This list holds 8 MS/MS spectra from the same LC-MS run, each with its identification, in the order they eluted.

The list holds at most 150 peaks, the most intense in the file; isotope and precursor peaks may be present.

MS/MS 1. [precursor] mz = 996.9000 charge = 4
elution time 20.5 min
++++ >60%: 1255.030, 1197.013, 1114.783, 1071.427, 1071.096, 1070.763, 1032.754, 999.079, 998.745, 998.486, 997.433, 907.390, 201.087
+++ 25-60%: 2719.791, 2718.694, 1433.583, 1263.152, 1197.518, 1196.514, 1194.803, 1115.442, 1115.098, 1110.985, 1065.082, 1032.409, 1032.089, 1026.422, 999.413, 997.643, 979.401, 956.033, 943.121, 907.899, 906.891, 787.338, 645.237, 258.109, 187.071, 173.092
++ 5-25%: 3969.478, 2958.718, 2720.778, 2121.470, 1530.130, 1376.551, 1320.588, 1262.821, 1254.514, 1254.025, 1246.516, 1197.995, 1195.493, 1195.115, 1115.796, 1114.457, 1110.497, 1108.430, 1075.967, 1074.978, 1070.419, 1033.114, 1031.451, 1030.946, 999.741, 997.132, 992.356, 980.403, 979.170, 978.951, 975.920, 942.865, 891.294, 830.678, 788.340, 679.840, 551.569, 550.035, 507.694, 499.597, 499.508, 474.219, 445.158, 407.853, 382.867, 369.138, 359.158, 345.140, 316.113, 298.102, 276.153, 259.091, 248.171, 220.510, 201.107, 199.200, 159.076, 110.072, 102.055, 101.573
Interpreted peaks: 276.153 -> y2, 1320.588 -> y11, 906.891 -> y15^2+, 1074.978 -> y18^2+, 1110.497 -> y19^2+, 1196.514 -> y21^2+, 1254.025 -> y22^2+, 979.401 -> y26^3+, 1032.089 -> y28^3+, 1070.419 -> y29^3+, 201.087 -> b2, 258.109 -> b3, 645.237 -> b6, 891.294 -> b8, 992.356 -> b9, 1030.946 -> y17-17^2+, 369.138 -> b4-18, 173.092 -> a2, 298.102 -> int. EGE-18, 316.113 -> int. EGE, 345.140 -> int. DTGA, 445.158 -> int. EGEE, 102.055 -> Imm-E, 110.072 -> Imm-H, 1031.451 -> y17-17^2+ isotope, 1070.763 -> y29^3+ isotope, 1071.096 -> y29^3+ 2nd isotope, 1071.427 -> y29^3+ 3rd isotope, 1197.013 -> y21^2+ isotope, 1197.518 -> y21^2+ 2nd isotope
What it could be:
  AEGEEEMDTGADDQDGDAAQHPEEHSEEQQQSVEEK [very likely, 90%]
Backbone bonds with an ion: 14 of 35
Organism: Homo sapiens

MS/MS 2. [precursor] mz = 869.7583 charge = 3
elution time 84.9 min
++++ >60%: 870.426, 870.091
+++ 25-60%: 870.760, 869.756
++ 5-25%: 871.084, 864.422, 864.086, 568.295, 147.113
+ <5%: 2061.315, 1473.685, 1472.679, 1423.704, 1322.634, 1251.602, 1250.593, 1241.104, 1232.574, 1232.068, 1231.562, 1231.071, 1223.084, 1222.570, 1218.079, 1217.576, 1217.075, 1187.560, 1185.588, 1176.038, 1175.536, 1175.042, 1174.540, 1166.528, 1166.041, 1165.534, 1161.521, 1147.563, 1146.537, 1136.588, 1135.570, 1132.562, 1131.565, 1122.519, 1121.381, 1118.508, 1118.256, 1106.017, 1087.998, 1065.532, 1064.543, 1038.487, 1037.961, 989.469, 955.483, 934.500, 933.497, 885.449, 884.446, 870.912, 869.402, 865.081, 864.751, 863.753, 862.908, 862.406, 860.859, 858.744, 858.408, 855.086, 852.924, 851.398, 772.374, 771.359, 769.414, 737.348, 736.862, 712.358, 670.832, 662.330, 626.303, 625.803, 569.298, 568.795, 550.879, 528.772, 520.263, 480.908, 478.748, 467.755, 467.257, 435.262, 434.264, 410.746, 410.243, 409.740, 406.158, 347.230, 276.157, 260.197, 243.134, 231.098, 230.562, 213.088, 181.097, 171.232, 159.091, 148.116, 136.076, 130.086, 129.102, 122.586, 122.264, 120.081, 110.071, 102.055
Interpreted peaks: 147.113 -> y1, 260.197 -> y2, 347.230 -> y3, 434.264 -> y4, 409.740 -> y7^2+, 933.497 -> y8, 467.257 -> y8^2+, 1064.543 -> y9, 1135.570 -> y10, 568.295 -> y10^2+, 1250.593 -> y11, 625.803 -> y11^2+, 862.406 -> y16^2+, 769.414 -> b6, 884.446 -> b7, 955.483 -> b8, 528.772 -> b9^2+, 1185.588 -> b10, 1472.679 -> b13, 772.374 -> b14^2+, 1037.961 -> b18^2+, 1174.540 -> b21^2+, 1231.071 -> b22^2+, 129.102 -> y1-18, 130.086 -> y1-17, 1175.042 -> y21-17^2+, 520.263 -> b9-17^2+, 670.832 -> b12-17^2+, 1122.519 -> b20-17^2+, 1165.534 -> b21-18^2+, 1222.570 -> b22-17^2+, 863.753 -> p-18^3+, 869.756 -> p^3+, 213.088 -> int. TE-18, 231.098 -> int. TE, 243.134 -> int. EL, 102.055 -> Imm-E, 148.116 -> y1 isotope, 410.243 -> y7^2+ isotope, 467.755 -> y8^2+ isotope, 568.795 -> y10^2+ isotope, 569.298 -> y10^2+ 2nd isotope, 626.303 -> y11^2+ isotope, 862.908 -> y16^2+ isotope, 864.086 -> p-18^3+ isotope, 864.422 -> p-18^3+ 2nd isotope, 864.751 -> p-18^3+ 3rd isotope, 870.091 -> p^3+ isotope, 870.426 -> p^3+ 2nd isotope, 870.760 -> p^3+ 3rd isotope, 885.449 -> b7 isotope, 934.500 -> y8 isotope, 1166.041 -> b21-18^2+ isotope, 1175.536 -> y21-17^2+ isotope, 1176.038 -> y21-17^2+ 2nd isotope, 1473.685 -> b13 isotope
What it could be:
  LQRELEDATETADAMN[Deamidated]REVSSLK [near certain, 99%]
Backbone bonds with an ion: 15 of 22
Organism: Homo sapiens

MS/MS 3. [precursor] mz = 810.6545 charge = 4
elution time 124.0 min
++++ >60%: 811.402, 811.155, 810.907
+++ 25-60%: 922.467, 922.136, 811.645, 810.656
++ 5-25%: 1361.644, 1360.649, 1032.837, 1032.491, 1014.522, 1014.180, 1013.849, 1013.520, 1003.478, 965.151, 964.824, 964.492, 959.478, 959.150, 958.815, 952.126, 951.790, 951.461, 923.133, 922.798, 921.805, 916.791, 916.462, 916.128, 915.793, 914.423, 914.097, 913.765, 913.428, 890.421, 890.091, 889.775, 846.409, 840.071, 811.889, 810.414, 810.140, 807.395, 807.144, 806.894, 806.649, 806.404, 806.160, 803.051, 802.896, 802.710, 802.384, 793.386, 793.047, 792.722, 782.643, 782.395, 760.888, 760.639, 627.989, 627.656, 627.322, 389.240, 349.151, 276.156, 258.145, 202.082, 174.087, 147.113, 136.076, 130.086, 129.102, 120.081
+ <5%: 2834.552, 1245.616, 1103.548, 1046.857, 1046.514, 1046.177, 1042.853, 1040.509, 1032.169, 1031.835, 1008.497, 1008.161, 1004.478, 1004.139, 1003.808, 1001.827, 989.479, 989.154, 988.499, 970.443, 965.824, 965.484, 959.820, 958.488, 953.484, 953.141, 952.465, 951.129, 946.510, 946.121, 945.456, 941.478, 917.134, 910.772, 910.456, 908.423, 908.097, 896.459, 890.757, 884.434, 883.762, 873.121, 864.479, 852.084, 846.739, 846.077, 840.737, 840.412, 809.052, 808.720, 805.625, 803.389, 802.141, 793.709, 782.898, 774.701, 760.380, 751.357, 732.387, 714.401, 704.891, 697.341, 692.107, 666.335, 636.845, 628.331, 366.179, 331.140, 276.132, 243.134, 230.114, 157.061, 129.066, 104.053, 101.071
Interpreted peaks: 147.113 -> y1, 276.156 -> y2, 389.240 -> y3, 864.479 -> y8, 627.322 -> y17^3+, 921.805 -> y25^3+, 964.492 -> y26^3+, 1013.520 -> y27^3+, 760.380 -> y27^4+, 202.082 -> b2, 349.151 -> b3, 1245.616 -> b11, 1360.649 -> b12, 792.722 -> b21^3+, 913.428 -> b25^3+, 951.129 -> b26^3+, 1031.835 -> b28^3+, 129.102 -> y1-18, 130.086 -> y1-17, 258.145 -> y2-18, 331.140 -> b3-18, 174.087 -> a2, 806.160 -> p-18^4+, 806.404 -> p-17^4+, 810.656 -> p^4+, 129.066 -> int. AG, 243.134 -> int. LE, 276.132 -> int. FQ, 101.071 -> Imm-Q, 120.081 -> Imm-F, 136.076 -> Imm-Y, 627.656 -> y17^3+ isotope, 627.989 -> y17^3+ 2nd isotope, 806.649 -> p-17^4+ isotope, 806.894 -> p-17^4+ 2nd isotope, 807.144 -> p-17^4+ 3rd isotope, 810.907 -> p^4+ isotope, 811.155 -> p^4+ 2nd isotope, 811.402 -> p^4+ 3rd isotope, 913.765 -> b25^3+ isotope, 914.097 -> b25^3+ 2nd isotope, 922.136 -> y25^3+ isotope, 922.467 -> y25^3+ 2nd isotope, 922.798 -> y25^3+ 3rd isotope, 951.461 -> b26^3+ isotope, 951.790 -> b26^3+ 2nd isotope, 952.126 -> b26^3+ 3rd isotope, 964.824 -> y26^3+ isotope, 965.151 -> y26^3+ 2nd isotope, 965.484 -> y26^3+ 3rd isotope, 1013.849 -> y27^3+ isotope, 1014.180 -> y27^3+ 2nd isotope, 1014.522 -> y27^3+ 3rd isotope, 1032.169 -> b28^3+ isotope, 1361.644 -> b12 isotope
What it could be:
  NSFQPISSLRDDERRESATADAGYAILEK [very likely, 90%]
Backbone bonds with an ion: 10 of 28
Organism: Homo sapiens

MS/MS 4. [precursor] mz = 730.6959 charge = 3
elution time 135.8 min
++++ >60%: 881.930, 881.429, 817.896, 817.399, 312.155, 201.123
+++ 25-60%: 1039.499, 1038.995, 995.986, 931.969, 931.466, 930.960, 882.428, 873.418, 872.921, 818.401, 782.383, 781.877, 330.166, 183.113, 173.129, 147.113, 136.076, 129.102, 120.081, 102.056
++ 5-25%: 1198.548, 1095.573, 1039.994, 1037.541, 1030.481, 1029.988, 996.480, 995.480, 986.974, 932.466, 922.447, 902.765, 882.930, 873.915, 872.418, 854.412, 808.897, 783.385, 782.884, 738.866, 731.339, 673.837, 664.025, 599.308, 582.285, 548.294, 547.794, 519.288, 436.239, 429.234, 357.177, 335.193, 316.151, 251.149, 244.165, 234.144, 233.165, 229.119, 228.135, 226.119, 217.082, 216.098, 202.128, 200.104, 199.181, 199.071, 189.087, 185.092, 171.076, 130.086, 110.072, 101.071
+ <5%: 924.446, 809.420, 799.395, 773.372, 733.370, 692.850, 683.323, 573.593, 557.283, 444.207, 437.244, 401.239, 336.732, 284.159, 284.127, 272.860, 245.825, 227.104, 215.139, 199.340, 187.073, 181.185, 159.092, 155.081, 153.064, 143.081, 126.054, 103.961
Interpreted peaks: 147.113 -> y1, 234.144 -> y2, 335.193 -> y3, 436.239 -> y4, 599.308 -> y5, 673.837 -> y11^2+, 781.877 -> y13^2+, 817.399 -> y14^2+, 881.429 -> y15^2+, 930.960 -> y16^2+, 995.480 -> y17^2+, 1038.995 -> y18^2+, 201.123 -> b2, 330.166 -> b3, 429.234 -> b4, 129.102 -> y1-18, 130.086 -> y1-17, 159.092 -> y3-18^2+, 582.285 -> y5-17, 773.372 -> y13-17^2+, 872.418 -> y15-18^2+, 872.921 -> y15-17^2+, 922.447 -> y16-17^2+, 986.974 -> y17-17^2+, 1029.988 -> y18-18^2+, 183.113 -> b2-18, 312.155 -> b3-18, 173.129 -> a2, 401.239 -> a4, 171.076 -> int. TS-18, 189.087 -> int. TS, 199.071 -> int. SE-18, 200.104 -> int. QA, 217.082 -> int. SE, 228.135 -> int. VQ, 229.119 -> int. EV, 316.151 -> int. SEV, 357.177 -> int. EVQ, 444.207 -> int. SEVQ, 101.071 -> Imm-Q, 102.056 -> Imm-E, 120.081 -> Imm-F, 136.076 -> Imm-Y, 202.128 -> b2 isotope, 437.244 -> y4 isotope, 782.383 -> y13^2+ isotope, 782.884 -> y13^2+ 2nd isotope, 783.385 -> y13^2+ 3rd isotope, 817.896 -> y14^2+ isotope, 818.401 -> y14^2+ 2nd isotope, 873.418 -> y15-17^2+ isotope, 873.915 -> y15-17^2+ 2nd isotope, 881.930 -> y15^2+ isotope, 882.428 -> y15^2+ 2nd isotope, 882.930 -> y15^2+ 3rd isotope, 931.466 -> y16^2+ isotope, 931.969 -> y16^2+ 2nd isotope, 932.466 -> y16^2+ 3rd isotope, 995.986 -> y17^2+ isotope, 996.480 -> y17^2+ 2nd isotope, 1030.481 -> y18-18^2+ isotope, 1039.499 -> y18^2+ isotope, 1039.994 -> y18^2+ 2nd isotope
What it could be:
  LSEVQASEAEMRLFYTTSK [near certain, 99%]
Backbone bonds with an ion: 12 of 18
Organism: Homo sapiens

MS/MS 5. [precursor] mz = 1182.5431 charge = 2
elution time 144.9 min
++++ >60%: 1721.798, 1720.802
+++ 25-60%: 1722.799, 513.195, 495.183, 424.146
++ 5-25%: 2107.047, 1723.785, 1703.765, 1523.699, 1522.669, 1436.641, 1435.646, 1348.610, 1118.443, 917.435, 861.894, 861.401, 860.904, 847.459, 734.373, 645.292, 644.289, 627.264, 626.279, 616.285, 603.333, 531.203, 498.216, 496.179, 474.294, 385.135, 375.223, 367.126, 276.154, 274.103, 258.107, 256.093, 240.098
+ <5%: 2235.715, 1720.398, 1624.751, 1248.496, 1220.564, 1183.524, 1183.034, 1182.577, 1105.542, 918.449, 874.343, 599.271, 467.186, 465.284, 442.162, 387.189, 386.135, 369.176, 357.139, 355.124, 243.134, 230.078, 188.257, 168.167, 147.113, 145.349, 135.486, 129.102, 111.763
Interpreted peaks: 147.113 -> y1, 276.154 -> y2, 375.223 -> y3, 474.294 -> y4, 603.333 -> y5, 734.373 -> y6, 847.459 -> y7, 1105.542 -> y9, 1220.564 -> y10, 1348.610 -> y11, 1435.646 -> y12, 1522.669 -> y13, 1720.802 -> y15, 860.904 -> y15^2+, 917.435 -> y16^2+, 258.107 -> b2, 531.203 -> b5, 644.289 -> b6, 129.102 -> y1-18, 1703.765 -> y15-17, 240.098 -> b2-18, 355.124 -> b3-18, 442.162 -> b4-18, 513.195 -> b5-18, 626.279 -> b6-18, 627.264 -> b6-17, 243.134 -> int. EL, 256.093 -> int. N[Deamidated]SA-18, 274.103 -> int. N[Deamidated]SA, 387.189 -> int. N[Deamidated]SAL, 645.292 -> b6 isotope, 861.401 -> y15^2+ isotope, 1436.641 -> y12 isotope, 1721.798 -> y15 isotope, 1722.799 -> y15 2nd isotope
What it could be:
  EQN[Deamidated]SALPTSSQDEELMEVVEK [near certain, 99%]
Backbone bonds with an ion: 15 of 20
Organism: Homo sapiens

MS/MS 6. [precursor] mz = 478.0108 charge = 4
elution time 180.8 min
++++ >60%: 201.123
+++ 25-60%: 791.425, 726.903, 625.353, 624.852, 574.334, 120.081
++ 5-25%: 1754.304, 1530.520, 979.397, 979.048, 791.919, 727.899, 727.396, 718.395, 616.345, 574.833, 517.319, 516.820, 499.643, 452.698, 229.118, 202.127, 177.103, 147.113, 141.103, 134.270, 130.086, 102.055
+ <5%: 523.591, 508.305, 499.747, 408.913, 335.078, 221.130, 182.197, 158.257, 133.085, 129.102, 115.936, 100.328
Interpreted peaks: 147.113 -> y1, 516.820 -> y8^2+, 574.334 -> y9^2+, 624.852 -> y10^2+, 726.903 -> y12^2+, 791.425 -> y13^2+, 229.118 -> b2, 129.102 -> y1-18, 130.086 -> y1-17, 508.305 -> y8-17^2+, 616.345 -> y10-17^2+, 718.395 -> y12-17^2+, 201.123 -> a2, 102.055 -> Imm-E, 120.081 -> Imm-F, 202.127 -> a2 isotope, 517.319 -> y8^2+ isotope, 574.833 -> y9^2+ isotope, 625.353 -> y10^2+ isotope
What it could be:
  DLVEGFTDAEIRRFIK [very likely, 90%]
Backbone bonds with an ion: 7 of 15
Organism: Homo sapiens

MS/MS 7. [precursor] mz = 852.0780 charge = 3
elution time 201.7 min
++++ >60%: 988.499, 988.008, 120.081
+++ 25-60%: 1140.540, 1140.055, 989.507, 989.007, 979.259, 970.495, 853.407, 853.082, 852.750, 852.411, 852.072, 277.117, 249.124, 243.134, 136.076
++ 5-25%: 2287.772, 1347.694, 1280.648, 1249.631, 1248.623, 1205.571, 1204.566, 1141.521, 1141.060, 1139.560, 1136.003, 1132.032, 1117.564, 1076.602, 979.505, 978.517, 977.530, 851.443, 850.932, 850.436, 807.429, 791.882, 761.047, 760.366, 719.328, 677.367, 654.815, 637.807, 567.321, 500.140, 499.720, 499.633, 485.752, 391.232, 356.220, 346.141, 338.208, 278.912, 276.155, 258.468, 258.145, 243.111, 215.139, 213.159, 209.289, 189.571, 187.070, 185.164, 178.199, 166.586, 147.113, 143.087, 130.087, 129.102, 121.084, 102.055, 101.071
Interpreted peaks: 147.113 -> y1, 276.155 -> y2, 807.429 -> y6, 970.495 -> y7, 485.752 -> y7^2+, 1117.564 -> y8, 1280.648 -> y9, 988.008 -> y15^2+, 1139.560 -> y18^2+, 277.117 -> b2, 637.807 -> b11^2+, 719.328 -> b12^2+, 1140.055 -> b18^2+, 1204.566 -> b19^2+, 129.102 -> y1-18, 130.087 -> y1-17, 258.145 -> y2-18, 979.505 -> y15-17^2+, 346.141 -> b3-18, 249.124 -> a2, 567.321 -> int. PREAL, 101.071 -> Imm-Q, 102.055 -> Imm-E, 120.081 -> Imm-F, 136.076 -> Imm-Y, 121.084 -> Imm-F isotope
What it could be:
  FESTDPREALQYFYFLRDEK [very likely, 90%]
Backbone bonds with an ion: 8 of 19
Organism: Homo sapiens

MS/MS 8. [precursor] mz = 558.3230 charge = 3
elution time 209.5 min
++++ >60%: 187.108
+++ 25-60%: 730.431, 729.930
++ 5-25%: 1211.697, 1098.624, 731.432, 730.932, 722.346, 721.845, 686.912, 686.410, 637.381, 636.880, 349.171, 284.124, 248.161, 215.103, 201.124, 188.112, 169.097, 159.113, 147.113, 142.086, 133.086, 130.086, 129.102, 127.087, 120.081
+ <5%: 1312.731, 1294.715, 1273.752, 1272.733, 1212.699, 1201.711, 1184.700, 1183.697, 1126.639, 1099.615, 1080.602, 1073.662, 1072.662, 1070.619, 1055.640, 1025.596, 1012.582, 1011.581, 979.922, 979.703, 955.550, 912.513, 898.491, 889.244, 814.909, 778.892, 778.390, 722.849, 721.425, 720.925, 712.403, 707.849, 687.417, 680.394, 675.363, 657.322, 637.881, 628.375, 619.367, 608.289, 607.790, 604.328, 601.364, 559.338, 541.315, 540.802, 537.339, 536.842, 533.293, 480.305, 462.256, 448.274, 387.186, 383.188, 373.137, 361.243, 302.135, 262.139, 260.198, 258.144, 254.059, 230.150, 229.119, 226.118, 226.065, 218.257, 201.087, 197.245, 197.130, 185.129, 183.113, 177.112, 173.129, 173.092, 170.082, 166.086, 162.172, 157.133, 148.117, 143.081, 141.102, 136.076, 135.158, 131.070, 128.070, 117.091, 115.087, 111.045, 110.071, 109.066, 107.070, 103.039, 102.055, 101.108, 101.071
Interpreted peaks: 147.113 -> y1, 248.161 -> y2, 361.243 -> y3, 448.274 -> y4, 480.305 -> y8^2+, 1072.662 -> y9, 536.842 -> y9^2+, 1201.711 -> y10, 601.364 -> y10^2+, 1272.733 -> y11, 636.880 -> y11^2+, 686.410 -> y12^2+, 729.930 -> y13^2+, 215.103 -> b2, 302.135 -> b3, 1312.731 -> b12, 129.102 -> y1-18, 130.086 -> y1-17, 230.150 -> y2-18, 1055.640 -> y9-17, 1183.697 -> y10-18, 628.375 -> y11-17^2+, 720.925 -> y13-18^2+, 284.124 -> b3-18, 383.188 -> b4-18, 604.328 -> b11-18^2+, 1294.715 -> b12-18, 187.108 -> a2, 173.092 -> int. AE-28, 173.129 -> int. LS-28, 183.113 -> int. LS-18, 201.087 -> int. AE, 201.124 -> int. LS, 258.144 -> int. SVA, 387.186 -> int. SVAE, 101.108 -> Imm-K, 102.055 -> Imm-E, 148.117 -> y1 isotope, 188.112 -> a2 isotope, 537.339 -> y9^2+ isotope, 637.381 -> y11^2+ isotope, 637.881 -> y11^2+ 2nd isotope, 686.912 -> y12^2+ isotope, 687.417 -> y12^2+ 2nd isotope, 721.425 -> y13-18^2+ isotope, 730.431 -> y13^2+ isotope, 730.932 -> y13^2+ 2nd isotope, 731.432 -> y13^2+ 3rd isotope, 1073.662 -> y9 isotope, 1184.700 -> y10-18 isotope
What it could be:
  DVSVAELLRELSLTK [near certain, 99%]
Backbone bonds with an ion: 10 of 14
Organism: Homo sapiens

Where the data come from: Sample source (organism): Homo sapiens. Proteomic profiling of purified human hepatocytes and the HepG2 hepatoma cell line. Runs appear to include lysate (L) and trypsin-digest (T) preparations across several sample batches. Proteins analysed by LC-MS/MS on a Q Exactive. Sample details: method: Q Exactive, LC-MS/MS. The proteins had been digested by trypsin. Fragmented by HCD.